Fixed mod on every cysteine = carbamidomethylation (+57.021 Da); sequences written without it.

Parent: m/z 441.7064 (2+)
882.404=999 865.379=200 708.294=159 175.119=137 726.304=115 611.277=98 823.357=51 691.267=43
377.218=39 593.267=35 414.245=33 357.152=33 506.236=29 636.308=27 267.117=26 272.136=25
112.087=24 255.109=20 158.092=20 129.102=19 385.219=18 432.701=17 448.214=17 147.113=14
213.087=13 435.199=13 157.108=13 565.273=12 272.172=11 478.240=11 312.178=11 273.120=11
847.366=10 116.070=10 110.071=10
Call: RDYASDR
How sure: 99%
Chemical formula: C35H55N13O14; Matched intensity: 77%; Cleavages seen: 6 of 6; Observed mass: 881.398 Da
Peak labels: y1 175.119 | y4 448.214 | y5 611.277 | y6 726.304 | b2 272.136 | b3 435.199 | b4 506.236 | b5 593.267 | b6 708.294 | y1-H2O 157.108 | y1-NH3 158.092 | y2-NH3 273.120 | b2-NH3 255.109 | b6-NH3 691.267 | a4 478.240 | a5 565.273 | precursor-H2O++ 432.701 | precursor 882.404 | immonium R-NH3 112.087

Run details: Digestion protease: trypsin. MS instrument: Orbitrap Exploris 480.